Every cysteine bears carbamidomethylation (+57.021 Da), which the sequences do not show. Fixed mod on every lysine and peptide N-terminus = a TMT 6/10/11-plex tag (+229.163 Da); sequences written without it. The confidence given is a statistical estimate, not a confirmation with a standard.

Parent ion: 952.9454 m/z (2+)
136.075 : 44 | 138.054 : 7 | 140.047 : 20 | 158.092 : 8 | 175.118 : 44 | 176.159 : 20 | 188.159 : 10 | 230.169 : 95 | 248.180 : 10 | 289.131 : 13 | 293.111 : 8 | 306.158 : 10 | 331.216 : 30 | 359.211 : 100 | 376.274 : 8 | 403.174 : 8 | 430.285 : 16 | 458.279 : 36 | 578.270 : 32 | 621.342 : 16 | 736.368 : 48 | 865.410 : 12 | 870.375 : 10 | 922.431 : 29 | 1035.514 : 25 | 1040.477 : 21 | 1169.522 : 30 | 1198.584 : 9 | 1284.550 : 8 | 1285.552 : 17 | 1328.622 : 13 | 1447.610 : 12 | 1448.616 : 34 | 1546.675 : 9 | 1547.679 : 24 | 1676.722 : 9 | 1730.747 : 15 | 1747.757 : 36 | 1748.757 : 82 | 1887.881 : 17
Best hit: EVYDEGLYEASNMR [99%]
Modifications: only the fixed ones | Molecular formula: C79[13C]4H126N19[15N]O29S | Calculated monoisotopic mass: 1903.8825 Da | Error: -3.3 ppm | Share of listed intensity explained: 68% | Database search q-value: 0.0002 | Observed mass: 1903.876 Da | Order not shown by the fragments: A10-N12
Peak identities: imm(Y) at 136.075, y1-17 at 158.092, y1 at 175.118, whole tag at 230.169, y2-17 at 289.131, int YE at 293.111, y2 at 306.158, a1 at 331.216, b1 at 359.211, y3-17 at 403.174, a2 at 430.285, b2 at 458.279, y5 at 578.270, b3 at 621.342, b4 at 736.368, b5 at 865.410, y7 at 870.375, b6 at 922.431, b7 at 1035.514, y9 at 1040.477, y10 at 1169.522, b8 at 1198.584, y11 at 1284.550, y12 at 1447.610, y13 at 1546.675

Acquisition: Sample species: Nematostella vectensis. The sample: material: decellularized mesoglea (extracellular matrix). Digestion enzyme: trypsin. Measurements were performed with Q Exactive as the instrument.